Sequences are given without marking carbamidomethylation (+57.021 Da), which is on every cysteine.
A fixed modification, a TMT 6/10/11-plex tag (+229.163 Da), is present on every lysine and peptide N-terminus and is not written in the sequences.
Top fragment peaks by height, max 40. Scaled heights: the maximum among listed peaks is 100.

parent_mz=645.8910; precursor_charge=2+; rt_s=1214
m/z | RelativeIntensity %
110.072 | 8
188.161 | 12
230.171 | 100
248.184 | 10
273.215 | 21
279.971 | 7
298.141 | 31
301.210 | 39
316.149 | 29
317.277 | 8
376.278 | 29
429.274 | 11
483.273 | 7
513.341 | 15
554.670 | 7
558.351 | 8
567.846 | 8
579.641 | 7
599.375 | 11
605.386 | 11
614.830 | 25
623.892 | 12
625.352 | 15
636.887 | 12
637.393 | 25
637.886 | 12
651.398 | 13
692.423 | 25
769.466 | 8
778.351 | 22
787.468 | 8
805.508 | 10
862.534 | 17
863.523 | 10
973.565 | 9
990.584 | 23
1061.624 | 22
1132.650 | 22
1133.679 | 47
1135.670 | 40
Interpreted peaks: 376.278 (y1 +K), 605.386 (y3 +TQ), 692.423 (y4 +S), 805.508 (y5 +L), 862.534 (y6 +G), 990.584 (y7 +Q), 301.210 (b1 +A), 429.274 (b2 +Q), 599.375 (b4 +GL), 787.468 (b6 +ST), 973.565 (y7-NH3), 273.215 (a1), 636.887 (p-H2O++), 637.393 (p-NH3++), 230.171 (tag ion)
Shortlist:
#1 AQGLSTQK (99%)
Modified residues: only the fixed ones
Precursor error: -2.7 ppm
Matched intensity: 46%
From protein: EG331392 protein (Gm5124, B2RQA0)
Observed mass: 1289.767 Da

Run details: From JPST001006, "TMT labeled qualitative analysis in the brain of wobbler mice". Sample origin: Mus musculus. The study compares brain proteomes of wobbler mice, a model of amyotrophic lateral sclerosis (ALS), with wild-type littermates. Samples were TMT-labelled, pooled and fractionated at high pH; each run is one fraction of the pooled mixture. Conditions of this sample: material: brain; tmt mix: wobbler and wild type; fraction: 12. Peptides were generated by digestion with trypsin. These spectra were measured on Q Exactive.